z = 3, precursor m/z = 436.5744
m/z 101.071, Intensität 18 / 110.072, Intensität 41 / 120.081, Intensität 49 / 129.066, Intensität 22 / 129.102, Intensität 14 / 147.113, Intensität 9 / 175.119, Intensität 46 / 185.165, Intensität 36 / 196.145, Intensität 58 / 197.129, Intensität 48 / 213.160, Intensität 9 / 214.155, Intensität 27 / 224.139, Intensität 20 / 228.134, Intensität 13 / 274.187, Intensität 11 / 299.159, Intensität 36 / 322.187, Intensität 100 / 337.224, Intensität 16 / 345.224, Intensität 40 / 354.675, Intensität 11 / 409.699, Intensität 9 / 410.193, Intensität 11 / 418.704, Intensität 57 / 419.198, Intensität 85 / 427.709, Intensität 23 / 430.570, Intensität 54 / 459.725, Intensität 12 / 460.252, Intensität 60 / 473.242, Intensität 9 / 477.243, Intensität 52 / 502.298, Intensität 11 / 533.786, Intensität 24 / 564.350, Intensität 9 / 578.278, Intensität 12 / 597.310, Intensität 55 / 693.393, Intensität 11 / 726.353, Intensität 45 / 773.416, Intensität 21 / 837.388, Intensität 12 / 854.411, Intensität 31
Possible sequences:
#1 QILVQEHDAVR, probability 99%
Elemental formula: C56H94N18O18 | Bond coverage: 9 of 10 | Protein match: DNA-directed RNA polymerase subunit beta' (rpoC, D8E067) | Protein's organism: Segatella baroniae | Observed mass: 1306.701 Da
Peak annotations: 175.119 y(1) | 274.187 y(2) | 345.224 y(3) | 460.252 y(4) | 597.310 y(5) | 299.159 y(5)++ | 726.353 y(6) | 854.411 y(7) | 427.709 y(7)++ | 477.243 y(8)++ | 533.786 y(9)++ | 354.675 y(6)-H2O++ | 837.388 y(7)-NH3 | 418.704 y(7)-H2O++ | 419.198 y(7)-NH3++ | 224.139 b(2)-H2O | 337.224 b(3)-H2O | 564.350 b(5)-H2O | 693.393 b(6)-H2O | 473.242 b(8)-H2O++ | 101.071 a(1) | 214.155 a(2) | 430.570 precursor-H2O+++ | 185.165 internal-LV-CO | 213.160 internal-LV | 228.134 internal-VQ | 110.072 immonium H

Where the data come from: The sample analysed here came from Segatella baroniae B14. The sample: strain: B14; material: cells; medium: M2-B. Proteolysis was carried out with trypsin. Recorded with HCD fragmentation (instrument: Q Exactive HF).